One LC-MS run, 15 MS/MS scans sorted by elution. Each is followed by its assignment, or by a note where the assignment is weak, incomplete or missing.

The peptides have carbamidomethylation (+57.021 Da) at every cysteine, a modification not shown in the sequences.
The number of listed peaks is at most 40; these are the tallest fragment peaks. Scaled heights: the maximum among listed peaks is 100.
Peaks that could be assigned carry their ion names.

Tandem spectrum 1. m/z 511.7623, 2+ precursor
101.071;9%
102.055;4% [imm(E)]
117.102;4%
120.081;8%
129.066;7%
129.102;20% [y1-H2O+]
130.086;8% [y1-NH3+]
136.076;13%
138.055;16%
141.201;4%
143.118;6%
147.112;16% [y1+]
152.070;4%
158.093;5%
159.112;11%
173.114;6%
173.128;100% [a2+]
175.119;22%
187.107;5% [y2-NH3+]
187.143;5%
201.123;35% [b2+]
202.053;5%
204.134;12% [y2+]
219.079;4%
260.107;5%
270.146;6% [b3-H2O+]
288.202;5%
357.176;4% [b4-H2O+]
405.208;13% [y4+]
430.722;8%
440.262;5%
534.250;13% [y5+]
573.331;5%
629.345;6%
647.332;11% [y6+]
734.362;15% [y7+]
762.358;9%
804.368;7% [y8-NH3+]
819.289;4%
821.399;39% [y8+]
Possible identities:
1. SLSSIESNGK at M+1	0.99
Modified residues: none
Monoisotopic mass: 1020.5088 Da
Bonds covered: 7 of 9
Organism: Marchantia polymorpha

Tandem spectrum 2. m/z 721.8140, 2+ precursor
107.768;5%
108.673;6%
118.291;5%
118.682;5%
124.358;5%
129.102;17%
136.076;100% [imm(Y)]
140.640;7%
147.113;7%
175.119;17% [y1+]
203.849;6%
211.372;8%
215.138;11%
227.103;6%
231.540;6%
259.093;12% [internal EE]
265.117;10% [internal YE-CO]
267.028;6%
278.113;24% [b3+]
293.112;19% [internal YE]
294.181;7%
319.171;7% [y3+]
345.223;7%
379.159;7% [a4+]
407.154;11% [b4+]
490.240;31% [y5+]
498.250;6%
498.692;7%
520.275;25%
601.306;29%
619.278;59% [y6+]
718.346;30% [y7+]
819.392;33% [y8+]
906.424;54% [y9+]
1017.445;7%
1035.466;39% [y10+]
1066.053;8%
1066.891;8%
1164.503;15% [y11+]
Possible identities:
1. GGYEESTVEGNGSR at M+1	0.99
Modified residues: none
Monoisotopic mass: 1440.6117 Da
Bonds covered: 9 of 13

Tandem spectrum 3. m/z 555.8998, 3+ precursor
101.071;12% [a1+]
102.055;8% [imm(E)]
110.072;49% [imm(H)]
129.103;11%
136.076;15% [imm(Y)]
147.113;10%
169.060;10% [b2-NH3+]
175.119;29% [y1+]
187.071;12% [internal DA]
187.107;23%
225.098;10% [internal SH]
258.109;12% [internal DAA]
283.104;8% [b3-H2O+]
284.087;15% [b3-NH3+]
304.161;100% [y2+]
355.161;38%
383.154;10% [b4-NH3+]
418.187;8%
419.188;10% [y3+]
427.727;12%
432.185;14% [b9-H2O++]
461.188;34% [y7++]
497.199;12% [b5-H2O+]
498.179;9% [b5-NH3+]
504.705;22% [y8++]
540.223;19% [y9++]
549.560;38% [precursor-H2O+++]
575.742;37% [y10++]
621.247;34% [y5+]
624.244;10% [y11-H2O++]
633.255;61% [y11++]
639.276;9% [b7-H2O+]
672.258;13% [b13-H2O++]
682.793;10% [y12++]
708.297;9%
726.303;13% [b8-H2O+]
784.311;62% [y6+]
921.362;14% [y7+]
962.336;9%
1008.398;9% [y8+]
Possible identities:
1. QGDVDAASHYSDDER at M+1	0.99
Modified residues: none
Monoisotopic mass: 1663.6710 Da
Bonds covered: 11 of 14

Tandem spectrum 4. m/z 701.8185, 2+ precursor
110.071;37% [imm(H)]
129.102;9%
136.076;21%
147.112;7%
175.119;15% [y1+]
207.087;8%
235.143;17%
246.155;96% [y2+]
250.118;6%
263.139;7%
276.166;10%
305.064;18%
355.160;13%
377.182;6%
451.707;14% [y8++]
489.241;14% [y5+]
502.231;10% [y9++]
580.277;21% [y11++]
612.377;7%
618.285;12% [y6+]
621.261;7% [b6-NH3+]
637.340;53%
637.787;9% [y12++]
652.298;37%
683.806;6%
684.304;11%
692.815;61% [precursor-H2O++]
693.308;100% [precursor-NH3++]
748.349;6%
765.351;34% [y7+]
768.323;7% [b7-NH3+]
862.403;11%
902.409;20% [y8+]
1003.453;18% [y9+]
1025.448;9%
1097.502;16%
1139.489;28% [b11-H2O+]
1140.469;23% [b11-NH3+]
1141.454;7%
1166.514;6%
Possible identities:
1. QN(+0.98)GVTHFEAGDAR	0.99
Modified residues: deamidation on N2
Monoisotopic mass: 1401.6273 Da
Bonds covered: 9 of 12

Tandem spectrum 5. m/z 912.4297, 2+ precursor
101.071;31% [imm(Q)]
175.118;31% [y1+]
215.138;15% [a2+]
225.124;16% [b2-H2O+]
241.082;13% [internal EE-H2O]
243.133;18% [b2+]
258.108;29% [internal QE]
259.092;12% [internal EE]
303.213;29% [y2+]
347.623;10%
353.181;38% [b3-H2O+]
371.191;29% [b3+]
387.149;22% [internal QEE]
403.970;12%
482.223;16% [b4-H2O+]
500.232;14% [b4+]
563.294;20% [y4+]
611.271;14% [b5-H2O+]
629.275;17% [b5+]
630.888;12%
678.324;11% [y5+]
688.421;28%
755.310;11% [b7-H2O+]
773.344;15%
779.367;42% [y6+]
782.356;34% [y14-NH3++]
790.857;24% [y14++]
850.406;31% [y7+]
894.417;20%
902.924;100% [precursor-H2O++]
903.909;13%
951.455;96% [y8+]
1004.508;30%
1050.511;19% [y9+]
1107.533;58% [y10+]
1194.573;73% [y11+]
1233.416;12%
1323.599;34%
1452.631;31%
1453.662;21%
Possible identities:
1. ELQEESGVTATDMEKR at M+1	0.99
Modified residues: none
Monoisotopic mass: 1821.8415 Da
Bonds covered: 13 of 15
Organism: Marchantia polymorpha

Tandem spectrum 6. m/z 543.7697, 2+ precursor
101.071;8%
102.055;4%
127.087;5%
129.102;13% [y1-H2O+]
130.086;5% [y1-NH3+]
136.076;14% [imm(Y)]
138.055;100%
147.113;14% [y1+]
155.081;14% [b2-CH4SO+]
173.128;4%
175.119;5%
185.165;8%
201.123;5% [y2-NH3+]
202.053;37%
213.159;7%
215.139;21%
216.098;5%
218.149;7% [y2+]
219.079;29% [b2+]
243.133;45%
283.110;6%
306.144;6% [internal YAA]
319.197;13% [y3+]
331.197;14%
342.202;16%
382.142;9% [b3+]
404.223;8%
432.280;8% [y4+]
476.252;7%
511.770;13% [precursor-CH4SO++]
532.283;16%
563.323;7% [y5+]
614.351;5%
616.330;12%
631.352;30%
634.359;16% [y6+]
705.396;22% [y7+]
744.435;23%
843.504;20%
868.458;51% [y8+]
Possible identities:
1. AM(+15.99)YAAMLTAK	0.99
Modified residues: oxidation on M2
Monoisotopic mass: 1085.5249 Da
Bonds covered: 8 of 9
Organism: Marchantia polymorpha

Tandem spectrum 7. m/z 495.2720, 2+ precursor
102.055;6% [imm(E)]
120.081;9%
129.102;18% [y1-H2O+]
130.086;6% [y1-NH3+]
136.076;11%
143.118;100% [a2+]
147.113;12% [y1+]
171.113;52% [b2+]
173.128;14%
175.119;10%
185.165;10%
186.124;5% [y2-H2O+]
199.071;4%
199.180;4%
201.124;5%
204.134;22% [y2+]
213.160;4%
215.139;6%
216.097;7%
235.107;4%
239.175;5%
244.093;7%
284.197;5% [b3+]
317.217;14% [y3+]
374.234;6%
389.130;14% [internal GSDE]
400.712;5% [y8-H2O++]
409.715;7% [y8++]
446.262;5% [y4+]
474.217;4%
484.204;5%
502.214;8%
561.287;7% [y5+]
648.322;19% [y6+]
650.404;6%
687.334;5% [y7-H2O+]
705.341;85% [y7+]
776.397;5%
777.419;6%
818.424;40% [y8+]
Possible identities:
1. GLLGSDEIGK at M+1	0.99
Modified residues: none
Monoisotopic mass: 987.5237 Da
Bonds covered: 8 of 9
Organism: Marchantia polymorpha

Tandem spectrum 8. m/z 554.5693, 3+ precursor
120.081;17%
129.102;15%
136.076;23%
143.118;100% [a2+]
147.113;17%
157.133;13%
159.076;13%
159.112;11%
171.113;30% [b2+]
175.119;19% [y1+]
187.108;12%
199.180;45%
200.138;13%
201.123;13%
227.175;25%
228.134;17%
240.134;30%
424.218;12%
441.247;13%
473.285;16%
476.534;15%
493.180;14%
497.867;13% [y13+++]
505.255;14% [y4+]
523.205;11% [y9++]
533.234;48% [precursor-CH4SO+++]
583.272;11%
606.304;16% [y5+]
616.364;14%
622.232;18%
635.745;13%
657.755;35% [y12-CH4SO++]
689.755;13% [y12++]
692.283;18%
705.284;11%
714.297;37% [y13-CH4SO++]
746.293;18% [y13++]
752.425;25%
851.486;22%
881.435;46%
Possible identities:
1. GILAM(+15.99)DESNATCGLR plus a calcium ion in place of two protons (+37.947 Da), site not determined	0.40
2. anything else	0.60

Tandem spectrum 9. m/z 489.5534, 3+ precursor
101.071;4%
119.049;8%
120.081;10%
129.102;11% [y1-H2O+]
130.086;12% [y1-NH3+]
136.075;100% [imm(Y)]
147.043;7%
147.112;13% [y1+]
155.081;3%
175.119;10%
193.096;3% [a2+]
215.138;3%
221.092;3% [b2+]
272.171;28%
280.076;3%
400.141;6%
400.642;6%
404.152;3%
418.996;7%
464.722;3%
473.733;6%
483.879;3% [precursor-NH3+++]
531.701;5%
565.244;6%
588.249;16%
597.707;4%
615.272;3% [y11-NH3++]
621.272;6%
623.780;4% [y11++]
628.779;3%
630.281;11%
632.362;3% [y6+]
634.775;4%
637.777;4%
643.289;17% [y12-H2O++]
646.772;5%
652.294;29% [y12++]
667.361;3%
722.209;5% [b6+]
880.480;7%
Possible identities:
1. YGANDYIPTSSIK plus a calcium ion in place of two protons (+37.947 Da), site not determined	0.40
2. anything else	0.60

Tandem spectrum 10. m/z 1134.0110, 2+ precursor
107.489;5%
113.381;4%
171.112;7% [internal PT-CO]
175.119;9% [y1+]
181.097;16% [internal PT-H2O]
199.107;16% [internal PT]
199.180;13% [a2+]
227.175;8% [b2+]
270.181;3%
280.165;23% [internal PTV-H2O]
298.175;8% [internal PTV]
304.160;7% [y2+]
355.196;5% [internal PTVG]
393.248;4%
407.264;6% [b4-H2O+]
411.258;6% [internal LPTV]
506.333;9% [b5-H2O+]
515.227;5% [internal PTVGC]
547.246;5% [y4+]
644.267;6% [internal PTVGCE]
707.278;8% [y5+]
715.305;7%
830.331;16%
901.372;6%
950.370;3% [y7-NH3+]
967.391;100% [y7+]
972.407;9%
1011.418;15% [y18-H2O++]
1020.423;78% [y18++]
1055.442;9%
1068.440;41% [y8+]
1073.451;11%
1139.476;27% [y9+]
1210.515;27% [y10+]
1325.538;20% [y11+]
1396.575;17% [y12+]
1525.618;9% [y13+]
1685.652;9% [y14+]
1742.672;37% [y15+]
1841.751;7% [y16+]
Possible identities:
1. LLPTVGCEADAATPYCNEER at M+1	0.99
Modified residues: only the fixed ones
Monoisotopic mass: 2265.0042 Da
Bonds covered: 15 of 19

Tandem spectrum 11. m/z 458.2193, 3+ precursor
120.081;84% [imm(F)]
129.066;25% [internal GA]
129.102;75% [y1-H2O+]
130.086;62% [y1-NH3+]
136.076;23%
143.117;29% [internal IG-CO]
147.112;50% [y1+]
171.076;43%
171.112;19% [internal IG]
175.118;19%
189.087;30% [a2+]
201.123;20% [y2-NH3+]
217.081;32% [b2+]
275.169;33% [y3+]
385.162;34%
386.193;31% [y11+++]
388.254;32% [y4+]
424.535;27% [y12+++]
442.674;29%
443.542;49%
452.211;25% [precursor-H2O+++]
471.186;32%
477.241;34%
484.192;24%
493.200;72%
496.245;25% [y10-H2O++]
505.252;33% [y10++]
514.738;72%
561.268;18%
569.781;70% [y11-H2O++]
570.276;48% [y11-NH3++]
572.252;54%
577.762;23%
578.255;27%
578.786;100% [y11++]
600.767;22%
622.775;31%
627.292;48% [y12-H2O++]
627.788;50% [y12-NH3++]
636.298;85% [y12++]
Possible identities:
1. TDFNGALIDIGAK with a calcium ion in place of two protons (+37.947 Da) (unlocalised)	0.90

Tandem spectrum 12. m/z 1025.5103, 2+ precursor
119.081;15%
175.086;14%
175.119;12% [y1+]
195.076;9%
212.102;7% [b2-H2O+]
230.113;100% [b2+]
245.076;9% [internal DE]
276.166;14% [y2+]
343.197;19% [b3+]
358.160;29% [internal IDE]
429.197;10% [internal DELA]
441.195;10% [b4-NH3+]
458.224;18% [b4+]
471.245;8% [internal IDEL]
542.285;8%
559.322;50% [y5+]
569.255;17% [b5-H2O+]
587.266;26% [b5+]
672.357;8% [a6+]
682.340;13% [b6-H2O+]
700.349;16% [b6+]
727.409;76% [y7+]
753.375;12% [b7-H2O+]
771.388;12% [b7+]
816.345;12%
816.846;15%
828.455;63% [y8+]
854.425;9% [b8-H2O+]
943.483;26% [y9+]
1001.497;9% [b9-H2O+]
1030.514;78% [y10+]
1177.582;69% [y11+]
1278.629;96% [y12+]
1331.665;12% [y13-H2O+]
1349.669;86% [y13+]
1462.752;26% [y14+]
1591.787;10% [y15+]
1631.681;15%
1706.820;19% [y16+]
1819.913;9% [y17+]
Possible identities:
1. TQIDELATFSDTPAPSVTR at M+1	0.99
Modified residues: none
Monoisotopic mass: 2048.0062 Da
Bonds covered: 14 of 18

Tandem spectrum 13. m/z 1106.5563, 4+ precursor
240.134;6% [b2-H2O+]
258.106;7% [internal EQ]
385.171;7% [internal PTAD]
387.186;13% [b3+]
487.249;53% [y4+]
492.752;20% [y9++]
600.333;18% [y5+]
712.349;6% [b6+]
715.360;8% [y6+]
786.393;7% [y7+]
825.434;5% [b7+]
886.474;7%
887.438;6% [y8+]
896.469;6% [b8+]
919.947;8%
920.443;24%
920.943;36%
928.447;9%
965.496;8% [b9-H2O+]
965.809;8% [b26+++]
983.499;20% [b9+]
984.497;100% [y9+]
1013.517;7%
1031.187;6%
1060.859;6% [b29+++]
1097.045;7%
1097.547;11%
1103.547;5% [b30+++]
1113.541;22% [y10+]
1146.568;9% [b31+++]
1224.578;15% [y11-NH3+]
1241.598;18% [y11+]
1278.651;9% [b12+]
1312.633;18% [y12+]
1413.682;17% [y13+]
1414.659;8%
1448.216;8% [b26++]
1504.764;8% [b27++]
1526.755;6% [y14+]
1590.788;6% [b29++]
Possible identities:
1. EKEPEVIASPPTPPEQHDEKDTVDILLTAQEPTADLPQDK at M+2	0.90
Modified residues: none
Monoisotopic mass: 4420.1810 Da
Bonds covered: 17 of 39
Organism: Marchantia polymorpha

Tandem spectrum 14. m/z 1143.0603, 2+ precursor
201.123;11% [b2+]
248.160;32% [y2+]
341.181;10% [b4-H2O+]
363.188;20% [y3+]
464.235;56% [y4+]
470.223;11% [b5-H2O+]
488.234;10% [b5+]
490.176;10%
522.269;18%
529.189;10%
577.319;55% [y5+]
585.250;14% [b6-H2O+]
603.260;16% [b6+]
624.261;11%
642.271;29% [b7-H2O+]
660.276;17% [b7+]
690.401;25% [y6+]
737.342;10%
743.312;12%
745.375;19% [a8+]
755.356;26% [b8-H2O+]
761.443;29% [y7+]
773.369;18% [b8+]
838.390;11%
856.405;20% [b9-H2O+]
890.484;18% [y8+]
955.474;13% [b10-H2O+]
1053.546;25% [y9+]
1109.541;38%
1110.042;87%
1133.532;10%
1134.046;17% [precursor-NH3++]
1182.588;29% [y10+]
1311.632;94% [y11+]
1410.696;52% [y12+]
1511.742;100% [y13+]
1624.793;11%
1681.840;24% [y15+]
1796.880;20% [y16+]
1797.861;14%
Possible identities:
1. LSGTEDGLTVEEYEALLTDTK at M+1	0.99
Modified residues: none
Monoisotopic mass: 2283.1006 Da
Bonds covered: 16 of 20
Organism: Marchantia polymorpha

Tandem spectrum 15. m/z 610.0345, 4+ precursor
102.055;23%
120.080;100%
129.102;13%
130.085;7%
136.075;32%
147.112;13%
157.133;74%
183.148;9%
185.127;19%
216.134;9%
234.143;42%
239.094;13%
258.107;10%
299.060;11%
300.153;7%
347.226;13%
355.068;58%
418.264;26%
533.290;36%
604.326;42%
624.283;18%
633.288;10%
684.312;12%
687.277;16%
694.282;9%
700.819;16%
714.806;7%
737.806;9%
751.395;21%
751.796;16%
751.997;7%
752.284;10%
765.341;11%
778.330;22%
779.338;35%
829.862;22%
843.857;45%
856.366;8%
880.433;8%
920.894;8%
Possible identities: unassigned

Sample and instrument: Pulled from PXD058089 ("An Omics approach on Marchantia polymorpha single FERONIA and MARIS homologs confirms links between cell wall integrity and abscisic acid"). Biological source: Marchantia polymorpha. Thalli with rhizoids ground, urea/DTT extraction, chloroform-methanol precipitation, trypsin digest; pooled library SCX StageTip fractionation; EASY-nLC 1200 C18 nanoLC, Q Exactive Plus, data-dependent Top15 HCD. Conditions of this sample: run type: fraction series; material: thallus with rhizoids; pooled conditions: Tak-1, Tak-2, Mpfer-1, Mpmri-1; extract: strong cation exchange fractionation; fraction: SCX fraction 5. Proteolysis was carried out with trypsin. Acquired on Q Exactive Plus with HCD.